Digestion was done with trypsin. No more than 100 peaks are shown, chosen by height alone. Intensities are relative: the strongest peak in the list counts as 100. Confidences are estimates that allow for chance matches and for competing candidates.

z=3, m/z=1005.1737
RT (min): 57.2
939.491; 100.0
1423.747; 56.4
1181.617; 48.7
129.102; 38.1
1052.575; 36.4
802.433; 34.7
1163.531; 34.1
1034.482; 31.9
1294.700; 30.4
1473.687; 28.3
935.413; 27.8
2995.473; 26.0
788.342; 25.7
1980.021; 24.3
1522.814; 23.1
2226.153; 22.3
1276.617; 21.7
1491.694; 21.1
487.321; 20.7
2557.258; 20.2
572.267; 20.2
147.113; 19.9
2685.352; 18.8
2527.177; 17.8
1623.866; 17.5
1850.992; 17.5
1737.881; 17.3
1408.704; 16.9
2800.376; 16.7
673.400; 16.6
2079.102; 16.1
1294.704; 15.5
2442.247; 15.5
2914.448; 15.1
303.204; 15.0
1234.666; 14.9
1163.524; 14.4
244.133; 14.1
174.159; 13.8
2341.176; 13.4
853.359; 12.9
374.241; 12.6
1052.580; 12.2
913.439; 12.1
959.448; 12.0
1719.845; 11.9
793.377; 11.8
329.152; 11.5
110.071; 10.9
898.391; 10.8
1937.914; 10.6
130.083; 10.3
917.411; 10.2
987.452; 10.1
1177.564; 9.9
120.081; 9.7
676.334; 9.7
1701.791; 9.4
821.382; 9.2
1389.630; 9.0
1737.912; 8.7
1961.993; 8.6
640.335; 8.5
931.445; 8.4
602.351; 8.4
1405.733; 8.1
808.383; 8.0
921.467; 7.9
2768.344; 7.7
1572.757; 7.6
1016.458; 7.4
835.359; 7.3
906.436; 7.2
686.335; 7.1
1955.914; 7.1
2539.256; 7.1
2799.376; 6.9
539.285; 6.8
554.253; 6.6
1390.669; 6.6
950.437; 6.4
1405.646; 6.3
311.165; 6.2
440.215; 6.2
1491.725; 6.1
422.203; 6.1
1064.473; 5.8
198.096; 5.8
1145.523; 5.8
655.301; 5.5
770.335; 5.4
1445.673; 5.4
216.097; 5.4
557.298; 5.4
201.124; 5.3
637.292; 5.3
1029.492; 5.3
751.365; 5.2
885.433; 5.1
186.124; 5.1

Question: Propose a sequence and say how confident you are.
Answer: VNDKDTDFVELNTVELEIHEADIAGVK
Assignment confidence: 99%

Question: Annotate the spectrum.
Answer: 110.071 (imm. H), 120.081 (imm. F), 129.102 (y1-H2O), 147.113 (y1), 186.124 (a2), 201.124 (int(TV)), 216.097 (int(NT)), 303.204 (y3), 329.152 (b3), 374.241 (y4), 440.215 (b4-NH3), 487.321 (y5), 554.253 (b5-H2O), 572.267 (b5), 602.351 (y6), 655.301 (b6-H2O), 673.400 (y7), 770.335 (b7-H2O), 788.342 (b7), 802.433 (y8), 917.411 (b8-H2O), 921.467 (y9-H2O), 935.413 (b8), 939.491 (y9), 1016.458 (b9-H2O), 1029.492 (b18-NH3++), 1034.482 (b9), 1052.575 (y10), 1145.523 (b10-H2O), 1163.524 (b10), 1181.617 (y11), 1276.617 (b11), 1294.700 (y12), 1390.669 (b12), 1405.733 (y13-H2O), 1423.747 (y13), 1473.687 (b13-H2O), 1491.694 (b13), 1522.814 (y14), 1572.757 (b14-H2O), 1623.866 (y15), 1701.791 (b15-H2O), 1737.912 (y16), 1850.992 (y17), 1961.993 (y18-H2O), 1980.021 (y18), 2079.102 (y19), 2226.153 (y20), 2341.176 (y21), 2442.247 (y22), 2527.177 (b22), 2539.256 (y23-H2O), 2557.258 (y23), 2685.352 (y24), 2768.344 (b25), 2800.376 (y25), 2914.448 (y26)

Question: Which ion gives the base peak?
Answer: m/z 939.491 is y9: the last 9 residues (HEADIAGVK), charge 1+.